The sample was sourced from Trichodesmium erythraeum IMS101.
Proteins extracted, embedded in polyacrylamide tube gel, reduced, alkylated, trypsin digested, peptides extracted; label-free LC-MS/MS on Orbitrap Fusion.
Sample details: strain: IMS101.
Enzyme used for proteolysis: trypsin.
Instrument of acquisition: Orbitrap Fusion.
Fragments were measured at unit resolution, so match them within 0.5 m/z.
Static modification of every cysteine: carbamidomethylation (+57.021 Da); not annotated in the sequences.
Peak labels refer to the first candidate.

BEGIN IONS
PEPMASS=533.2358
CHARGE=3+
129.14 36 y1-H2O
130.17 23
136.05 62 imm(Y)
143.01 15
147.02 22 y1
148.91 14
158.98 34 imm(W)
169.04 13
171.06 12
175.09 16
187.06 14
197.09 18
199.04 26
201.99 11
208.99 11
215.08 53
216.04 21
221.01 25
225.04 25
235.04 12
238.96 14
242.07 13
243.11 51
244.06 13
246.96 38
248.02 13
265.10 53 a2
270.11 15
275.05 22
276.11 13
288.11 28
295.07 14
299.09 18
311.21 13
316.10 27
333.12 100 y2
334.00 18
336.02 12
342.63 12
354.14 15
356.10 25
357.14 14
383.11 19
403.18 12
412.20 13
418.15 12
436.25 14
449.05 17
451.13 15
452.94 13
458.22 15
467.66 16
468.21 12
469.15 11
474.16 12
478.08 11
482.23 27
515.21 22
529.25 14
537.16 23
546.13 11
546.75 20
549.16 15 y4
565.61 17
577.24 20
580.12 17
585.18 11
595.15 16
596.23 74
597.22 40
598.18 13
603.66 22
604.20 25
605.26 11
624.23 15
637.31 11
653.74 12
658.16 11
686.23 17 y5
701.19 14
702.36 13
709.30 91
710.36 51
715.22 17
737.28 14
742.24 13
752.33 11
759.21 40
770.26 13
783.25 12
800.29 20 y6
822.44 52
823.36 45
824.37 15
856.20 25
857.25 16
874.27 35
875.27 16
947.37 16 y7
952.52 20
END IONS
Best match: EYVDGSFNHTDWK
How sure: 99%
Modifications: none | Elemental formula: C72H96N18O24 | Intensity explained: 17% | Bonds covered: 6 of 12 | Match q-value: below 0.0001 | Source protein: Carboxyl-terminal-processing protease (Tery_2406, Q112F0) | Position in protein: 58-70 | Organism: Trichodesmium erythraeum | Precursor neutral mass: 1596.686 Da | Order not shown by the fragments: E1-S6, T10-D11